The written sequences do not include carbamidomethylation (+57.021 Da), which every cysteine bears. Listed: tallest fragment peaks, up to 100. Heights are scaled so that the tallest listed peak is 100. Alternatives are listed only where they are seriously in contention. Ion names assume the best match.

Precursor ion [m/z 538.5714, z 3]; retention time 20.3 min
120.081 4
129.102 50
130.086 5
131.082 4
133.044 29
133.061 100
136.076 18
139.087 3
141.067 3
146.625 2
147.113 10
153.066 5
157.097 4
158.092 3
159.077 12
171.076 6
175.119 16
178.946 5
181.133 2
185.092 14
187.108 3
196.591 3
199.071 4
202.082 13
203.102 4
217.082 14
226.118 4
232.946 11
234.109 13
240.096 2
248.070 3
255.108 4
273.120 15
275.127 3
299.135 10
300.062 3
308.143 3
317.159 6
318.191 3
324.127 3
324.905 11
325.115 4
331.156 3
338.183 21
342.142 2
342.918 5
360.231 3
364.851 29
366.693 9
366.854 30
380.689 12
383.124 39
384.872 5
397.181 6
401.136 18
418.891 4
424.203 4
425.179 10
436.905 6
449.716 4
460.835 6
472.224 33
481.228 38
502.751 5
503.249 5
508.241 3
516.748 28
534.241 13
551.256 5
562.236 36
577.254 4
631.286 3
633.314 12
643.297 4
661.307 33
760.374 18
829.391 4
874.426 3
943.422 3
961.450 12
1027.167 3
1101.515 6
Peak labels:
| m/z | ion |
|---|---|
| 133.061 | y1 +N |
| 234.109 | y2 +T |
| 159.077 | b2 +AS |
| 425.179 | b4 +EH |
| 562.236 | b5 +H |
| 661.307 | b6 +V |
| 331.156 | b6^2 |
| 760.374 | b7 +V |
| 380.689 | b7^2 |
| 424.203 | b8^2 +S |
| 961.450 | b9 +N |
| 481.228 | b9^2 |
| 516.748 | b10^2 +A |
| 217.082 | y2-NH3 |
| 141.067 | b2-H2O |
| 643.297 | b6-H2O |
| 829.391 | b8-H2O |
| 472.224 | b9-H2O^2 |
| 1101.515 | b11-H2O |
| 551.256 | b11-H2O^2 |
| 131.082 | a2 |
| 397.181 | a4 |
| 534.241 | a5 |
| 633.314 | a6 |
| 185.092 | internal-TT-H2O |
| 187.108 | internal-VS |
| 202.082 | internal-SN |
| 203.102 | internal-TT |
| 248.070 | internal-SC |
| 255.108 | internal-SNA-H2O |
| 273.120 | internal-SNA |
| 275.127 | internal-HH |
| 133.044 | immonium C(cam) |
Rank 1: ASEHHVVSNASCTTN
Assignment confidence: near certain
Monoisotopic mass: 1612.6900 Da; Precursor error: +1.5 ppm; Explained intensity: 55%; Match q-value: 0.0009; From protein: Glyceraldehyde-3-phosphate dehydrogenase (gap, Q73MM0); Residues: 152-166; Organism: Treponema denticola; Precursor neutral mass: 1612.692 Da; Cleavage: one end was not made by the enzyme; Order taken from the database: A1-S2, E3-H4, S11-T13

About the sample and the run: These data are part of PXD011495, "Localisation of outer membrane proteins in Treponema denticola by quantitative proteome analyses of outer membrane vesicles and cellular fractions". The biological material was derived from Treponema denticola ATCC 35405. Recorded for this sample: strain: ATCC 35405. Protease for the digest: trypsin. Fragmentation was carried out by HCD, with Q Exactive as the instrument.